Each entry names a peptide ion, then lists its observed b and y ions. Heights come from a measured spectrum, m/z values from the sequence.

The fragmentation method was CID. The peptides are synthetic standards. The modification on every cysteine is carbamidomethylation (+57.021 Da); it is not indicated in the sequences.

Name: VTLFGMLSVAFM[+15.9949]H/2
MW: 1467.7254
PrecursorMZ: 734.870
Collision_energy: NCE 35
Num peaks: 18
303.112 60 y2
450.181 430 y3
461.276 10 b4
504.736 40 y9^2
521.218 999 y4
578.270 20 y10^2
620.286 210 y5
634.812 30 y11^2
649.338 140 b6
707.318 190 y6
849.454 170 b8
948.522 639 b9
951.443 10 y8
1008.464 40 y9
1019.559 450 b10
1155.533 10 y10
1166.628 40 b11
1313.663 70 b12

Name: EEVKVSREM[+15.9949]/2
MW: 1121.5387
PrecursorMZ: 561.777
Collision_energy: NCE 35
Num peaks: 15
166.053 143 y1
259.092 143 b2
383.200 143 y6^2
432.734 928 y7^2
451.197 143 y3
479.254 500 b8^2
486.256 71 b4
497.255 214 y8^2
538.229 999 y4
585.324 143 b5
637.297 785 y5
765.392 357 y6
828.457 143 b7
864.461 143 y7
957.500 214 b8

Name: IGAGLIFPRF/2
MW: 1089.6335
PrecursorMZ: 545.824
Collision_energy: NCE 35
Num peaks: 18
171.113 20 b2
242.150 40 b3
299.171 160 b4
322.187 20 y2
412.255 400 b5
419.240 280 y3
460.771 40 y8^2
463.285 60 b9^2
489.282 10 y9^2
525.340 300 b6
566.309 999 y4
672.408 120 b7
679.393 899 y5
769.461 10 b8
792.477 80 y6
849.498 130 y7
920.535 50 y8
977.557 60 y9

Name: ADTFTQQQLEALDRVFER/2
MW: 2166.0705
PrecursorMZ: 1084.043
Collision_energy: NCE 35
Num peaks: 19
451.230 10 y3
550.298 50 y4
664.294 20 b6
688.370 20 y11^2
706.399 110 y5
792.352 20 b7
866.952 20 y14^2
920.411 10 b8
934.510 20 y7
940.487 30 y15^2
991.010 999 y16^2
1005.548 70 y8
1033.495 30 b9
1048.524 20 y17^2
1346.659 10 b12
1461.686 10 b13
1617.787 20 b14
1716.855 10 b15
1992.966 40 b17

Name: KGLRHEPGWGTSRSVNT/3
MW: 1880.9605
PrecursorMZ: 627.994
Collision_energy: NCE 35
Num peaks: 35
234.108 30 y2
288.659 20 y5^2
296.688 60 b5^2
361.209 180 b6^2
409.735 70 b7^2
420.209 20 y4
438.246 160 b8^2
455.309 70 b4
504.249 40 y9^2
531.286 569 b9^2
559.796 170 b10^2
576.310 70 y5
581.286 679 y11^2
592.368 170 b5
610.320 120 b11^2
645.807 30 y12^2
653.836 20 b12^2
663.342 130 y6
714.337 60 y13^2
721.410 609 b6
731.887 50 b13^2
764.390 180 y7
775.403 40 b14^2
792.387 50 y14^2
818.463 60 b7
821.411 839 y8
824.937 370 b15^2
848.929 50 y15^2
875.485 70 b8
877.440 999 y16^2
881.958 440 b16^2
1007.490 120 y9
1061.564 10 b9
1064.512 80 y10
1161.565 160 y11

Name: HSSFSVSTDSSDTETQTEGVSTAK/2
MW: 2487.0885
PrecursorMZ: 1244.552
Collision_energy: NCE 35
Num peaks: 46
406.230 140 y4
459.199 40 b4
505.298 40 y5
546.231 20 b5
562.320 260 y6
619.252 10 b12^2
626.307 20 y12^2
645.299 180 b6
669.776 20 b13^2
683.820 20 y13^2
691.362 130 y7
727.336 20 y14^2
732.331 80 b7
770.852 40 y15^2
792.410 300 y8
828.366 20 y16^2
833.379 70 b8
920.468 140 y9
922.406 10 y18^2
948.406 719 b9
971.940 10 y19^2
992.406 20 b19^2
1015.456 10 y20^2
1021.516 440 y10
1035.438 160 b10
1041.940 40 b20^2
1122.470 140 b11
1132.506 80 y22^2
1135.980 50 b22^2
1150.559 170 y11
1171.499 70 b23^2
1251.606 280 y12
1338.544 90 b13
1366.633 190 y13
1453.665 210 y14
1467.587 250 b14
1540.697 999 y15
1568.635 80 b15
1655.724 200 y16
1696.693 210 b16
1756.772 230 y17
1797.741 40 b17
1843.804 669 y18
1926.784 230 b18
1942.872 100 y19
1983.805 30 b19

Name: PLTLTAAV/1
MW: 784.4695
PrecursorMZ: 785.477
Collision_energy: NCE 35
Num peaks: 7
312.192 93 b3
425.276 113 b4
474.292 31 y5
526.324 237 b5
575.340 51 y6
597.361 618 b6
668.398 999 b7

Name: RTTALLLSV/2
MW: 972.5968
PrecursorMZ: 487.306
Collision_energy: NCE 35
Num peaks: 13
205.118 360 y2
215.624 30 b4^2
318.202 140 y3
328.708 30 b6^2
385.250 270 b7^2
428.766 999 b8^2
430.241 40 b4
431.286 90 y4
543.325 120 b5
544.370 50 y5
656.409 310 b6
769.493 719 b7
856.525 110 b8

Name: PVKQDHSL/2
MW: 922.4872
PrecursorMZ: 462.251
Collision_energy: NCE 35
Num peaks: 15
197.128 70 b2
219.134 40 y2
325.223 20 b3
353.188 70 b6^2
356.193 60 y3
364.190 30 y6^2
396.704 160 b7^2
413.725 30 y7^2
453.282 999 b4
471.220 20 y4
568.309 50 b5
599.278 40 y5
705.368 60 b6
727.373 180 y6
826.442 20 y7

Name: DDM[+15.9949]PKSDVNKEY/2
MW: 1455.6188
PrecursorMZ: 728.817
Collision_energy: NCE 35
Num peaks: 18
378.097 104 b3
439.219 60 y3
540.272 75 y9^2
553.262 89 y4
573.758 60 b10^2
603.244 30 b5
613.790 581 y10^2
638.280 999 b11^2
652.330 164 y5
671.303 477 y11^2
690.276 60 b6
767.357 30 y6
805.303 209 b7
854.389 75 y7
904.372 209 b8
1018.415 239 b9
1079.537 253 y9
1146.510 224 b10

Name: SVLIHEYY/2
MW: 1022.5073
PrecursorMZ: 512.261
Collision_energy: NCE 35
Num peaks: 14
182.081 420 y1
187.108 110 b2
300.192 50 b3
345.145 10 y2
362.669 30 y5^2
413.276 460 b4
419.211 70 y6^2
421.724 639 b7^2
468.745 20 y7^2
611.246 40 y4
679.377 10 b6
724.330 80 y5
837.414 310 y6
842.441 999 b7

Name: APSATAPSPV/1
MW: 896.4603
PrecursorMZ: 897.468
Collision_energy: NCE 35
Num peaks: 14
256.129 20 b3
302.171 30 y3
327.166 20 b4
399.224 529 y4
428.214 130 b5
470.261 240 y5
499.251 999 b6
571.309 80 y6
596.304 40 b7
642.346 60 y7
683.336 569 b8
729.378 70 y8
780.389 40 b9
826.430 40 y9